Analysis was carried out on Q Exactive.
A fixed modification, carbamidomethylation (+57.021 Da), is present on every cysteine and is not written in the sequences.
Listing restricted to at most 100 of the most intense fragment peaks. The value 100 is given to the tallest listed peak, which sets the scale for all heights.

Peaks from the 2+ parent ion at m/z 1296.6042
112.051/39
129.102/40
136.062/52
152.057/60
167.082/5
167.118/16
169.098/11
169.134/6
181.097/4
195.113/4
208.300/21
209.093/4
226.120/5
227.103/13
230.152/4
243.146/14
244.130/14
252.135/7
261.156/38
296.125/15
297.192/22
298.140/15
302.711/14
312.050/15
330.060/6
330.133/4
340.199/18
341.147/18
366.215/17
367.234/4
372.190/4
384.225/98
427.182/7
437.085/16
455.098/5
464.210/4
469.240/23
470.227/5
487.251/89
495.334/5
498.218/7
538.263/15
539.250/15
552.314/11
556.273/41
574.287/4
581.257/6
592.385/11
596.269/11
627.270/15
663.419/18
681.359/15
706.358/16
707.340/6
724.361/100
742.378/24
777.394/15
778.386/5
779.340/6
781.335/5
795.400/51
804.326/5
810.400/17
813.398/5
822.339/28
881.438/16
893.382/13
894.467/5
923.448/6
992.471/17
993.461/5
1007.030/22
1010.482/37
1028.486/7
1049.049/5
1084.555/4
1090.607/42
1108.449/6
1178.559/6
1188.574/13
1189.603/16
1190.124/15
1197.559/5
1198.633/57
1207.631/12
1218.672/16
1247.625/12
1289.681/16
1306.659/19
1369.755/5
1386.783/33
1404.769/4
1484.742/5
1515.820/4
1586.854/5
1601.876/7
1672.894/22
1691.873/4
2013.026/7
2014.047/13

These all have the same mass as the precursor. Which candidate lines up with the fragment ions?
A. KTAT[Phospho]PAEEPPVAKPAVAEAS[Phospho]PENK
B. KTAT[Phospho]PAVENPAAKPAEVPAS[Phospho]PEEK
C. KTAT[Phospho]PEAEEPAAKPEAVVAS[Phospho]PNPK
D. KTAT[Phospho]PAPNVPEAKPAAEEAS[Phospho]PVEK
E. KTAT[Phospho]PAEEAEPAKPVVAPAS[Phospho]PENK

Answer: E

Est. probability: 0.95
Alternative assignments: KT[Phospho]ATPAEEAEPAKPVVAPAS[Phospho]PENK (0.05)
Matched peaks for the leading candidate: 261.156 = y(2)+ +NK, 487.251 = y(4)+ +PE, 822.339 = y(7)+ +PAS[Phospho], 893.382 = y(8)+ +A, 992.471 = y(9)+ +V, 1188.574 = y(11)+ +PV, 1484.742 = y(14)+ +PAK, 230.152 = b(2)+ +KT, 779.340 = b(7)+, 1108.449 = b(10)+ +EAE, 129.102 = y(1)-H2O+, 243.146 = y(2)-H2O+, 244.130 = y(2)-NH3+, 372.190 = y(3)-H2O+, 469.240 = y(4)-H2O+, 470.227 = y(4)-NH3+, 556.273 = y(5)-H3PO4+, 724.361 = y(7)-H3PO4+, 804.326 = y(7)-H2O+, 795.400 = y(8)-H3PO4+, 894.467 = y(9)-H3PO4+, 1090.607 = y(11)-H3PO4+, 1218.672 = y(12)-H3PO4+, 1386.783 = y(14)-H3PO4+, 1515.820 = y(15)-H3PO4+, 1586.854 = y(16)-H3PO4+, 2013.026 = y(20)-H3PO4+, 1007.030 = y(20)-H3PO4++, 384.225 = b(4)-H3PO4+, 552.314 = b(6)-H3PO4+, 681.359 = b(7)-H3PO4+, 810.400 = b(8)-H3PO4+, 881.438 = b(9)-H3PO4+, 1010.482 = b(10)-H3PO4+, 1178.559 = b(12)-H3PO4+, 1306.659 = b(13)-H3PO4+, 1601.876 = b(16)-H3PO4+, 1672.894 = b(17)-H3PO4+, 1247.625 = parent-H3PO4++, 169.098 = int. PA, 209.093 = int. EP-H2O, 227.103 = int. EP, 297.192 = int. PAK, 298.140 = int. PAE, 330.133 = int. AEE, 341.147 = int. PEN, 367.234 = int. PVVA, 427.182 = int. PAEE, 498.218 = int. PAEEA, 592.385 = int. PAKPVV, 627.270 = int. PAEEAE, 993.461 = y(9)+ 13C, 2014.047 = y(20)-H3PO4+ 13C